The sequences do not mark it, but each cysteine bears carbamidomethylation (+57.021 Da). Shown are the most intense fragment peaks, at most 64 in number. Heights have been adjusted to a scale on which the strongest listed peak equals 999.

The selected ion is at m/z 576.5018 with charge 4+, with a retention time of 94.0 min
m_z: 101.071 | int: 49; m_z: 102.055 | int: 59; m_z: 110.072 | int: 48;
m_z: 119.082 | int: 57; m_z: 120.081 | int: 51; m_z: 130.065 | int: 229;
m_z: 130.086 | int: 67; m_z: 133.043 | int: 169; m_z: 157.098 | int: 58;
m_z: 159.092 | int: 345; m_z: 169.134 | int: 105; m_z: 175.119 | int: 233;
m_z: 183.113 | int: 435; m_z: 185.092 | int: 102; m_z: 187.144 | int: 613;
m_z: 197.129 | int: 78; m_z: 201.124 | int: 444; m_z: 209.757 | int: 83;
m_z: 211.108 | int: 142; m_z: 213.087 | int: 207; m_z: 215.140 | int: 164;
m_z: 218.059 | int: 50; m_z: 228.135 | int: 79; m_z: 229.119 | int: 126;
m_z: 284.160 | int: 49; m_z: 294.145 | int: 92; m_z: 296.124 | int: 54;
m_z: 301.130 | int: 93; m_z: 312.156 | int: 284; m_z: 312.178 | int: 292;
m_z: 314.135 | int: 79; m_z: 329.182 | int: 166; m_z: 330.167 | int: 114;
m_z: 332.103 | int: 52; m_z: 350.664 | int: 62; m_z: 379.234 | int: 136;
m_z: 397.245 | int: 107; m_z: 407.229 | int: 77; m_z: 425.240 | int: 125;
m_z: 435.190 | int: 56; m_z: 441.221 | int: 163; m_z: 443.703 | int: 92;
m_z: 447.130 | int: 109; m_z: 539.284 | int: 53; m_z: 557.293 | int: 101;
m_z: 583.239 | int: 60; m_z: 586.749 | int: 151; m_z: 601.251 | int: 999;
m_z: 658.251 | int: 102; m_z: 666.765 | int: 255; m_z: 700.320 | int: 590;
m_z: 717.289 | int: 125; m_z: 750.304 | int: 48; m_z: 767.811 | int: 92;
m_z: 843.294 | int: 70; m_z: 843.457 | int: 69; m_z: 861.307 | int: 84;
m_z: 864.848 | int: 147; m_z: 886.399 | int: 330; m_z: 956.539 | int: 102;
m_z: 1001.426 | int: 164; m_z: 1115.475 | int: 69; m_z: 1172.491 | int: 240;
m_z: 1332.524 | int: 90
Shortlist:
1) EVTINPDTTCGNDWVCEHR | very high
Chemical formula: C94H143N29O35S2
Calculated mass: 2301.9743 Da
Precursor error: +1.7 ppm
Intensity explained: 81%
Measured neutral mass: 2301.978 Da
Stretches of unproven order: E1-V2, I4-N5, P6-D7
What each peak is:
102.06 → a1
110.07 → imm. H
133.04 → imm. C(cam)
159.09 → imm. W
175.12 → y1
185.09 → internal PD-CO
187.14 → internal TI-CO
197.13 → internal TI-H2O
201.12 → a2
211.11 → b2-H2O
213.09 → internal PD
215.14 → internal TI
218.06 → internal CG
228.14 → internal IN
229.12 → b2
296.12 → internal PDT-H2O
301.13 → y4++
312.16 → b3-H2O
312.18 → y2
314.14 → internal PDT
329.18 → internal TIN
330.17 → b3
332.10 → internal CGN
350.66 → y5++
425.24 → b4-H2O
435.19 → y6-NH3++
441.22 → y3
443.70 → y6++
447.13 → internal CGND
539.28 → b5-H2O
557.29 → b5
583.24 → y4-H2O
586.75 → y9++
601.25 → y4
658.25 → y10-NH3++
666.77 → y10++
700.32 → y5
717.29 → y11++
767.81 → y12++
864.85 → y14-H2O++
886.40 → y6
1001.43 → y7
1115.48 → y8
1172.49 → y9
1332.52 → y10

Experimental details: The origin of the sample is Homo sapiens. Experimental condition: material: stimulated saliva; extract: LysC and trypsin digest; method: nano-LC C18 reversed phase, Q Exactive HF, top12 DDA HCD. Digested with trypsin. How were the ions fragmented? By HCD.